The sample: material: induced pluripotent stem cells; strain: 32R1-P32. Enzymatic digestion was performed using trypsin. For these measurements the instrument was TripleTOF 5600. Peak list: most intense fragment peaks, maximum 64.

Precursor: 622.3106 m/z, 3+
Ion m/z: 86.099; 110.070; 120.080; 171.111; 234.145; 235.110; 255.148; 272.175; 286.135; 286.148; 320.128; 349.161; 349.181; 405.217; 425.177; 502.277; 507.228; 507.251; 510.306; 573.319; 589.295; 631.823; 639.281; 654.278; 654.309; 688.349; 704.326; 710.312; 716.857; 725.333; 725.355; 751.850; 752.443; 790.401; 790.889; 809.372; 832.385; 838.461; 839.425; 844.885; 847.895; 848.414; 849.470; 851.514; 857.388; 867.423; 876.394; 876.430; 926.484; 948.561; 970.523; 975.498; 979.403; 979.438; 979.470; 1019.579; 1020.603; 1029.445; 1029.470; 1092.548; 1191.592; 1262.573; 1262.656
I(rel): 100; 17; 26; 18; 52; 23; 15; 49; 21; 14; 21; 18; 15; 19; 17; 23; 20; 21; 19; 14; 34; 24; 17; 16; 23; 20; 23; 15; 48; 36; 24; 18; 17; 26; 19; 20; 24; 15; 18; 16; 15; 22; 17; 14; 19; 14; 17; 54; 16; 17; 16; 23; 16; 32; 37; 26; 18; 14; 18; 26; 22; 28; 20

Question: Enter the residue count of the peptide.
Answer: Number of residues: 18.

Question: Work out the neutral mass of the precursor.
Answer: Applying (m/z − 1.00728) × 3 yields 1863.910 Da.

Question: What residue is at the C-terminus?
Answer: The residue is lysine (K).

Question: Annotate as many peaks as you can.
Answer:
y2	234.145
y5	507.251
y6	654.309
y7	725.355
y9	975.498
y13(2+)	688.349
y14(2+)	716.857
y15(2+)	790.401
y16(2+)	847.895
y17(2+)	876.430
b2	171.111
b3	286.135
y17-H2O(2+)	867.423
ATDH internal	425.177
Imm-L/I	86.099
Imm-H	110.070
Imm-F	120.080

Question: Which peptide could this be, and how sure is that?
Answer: {"IGDFGLATDHLAFSADSK": 0.99}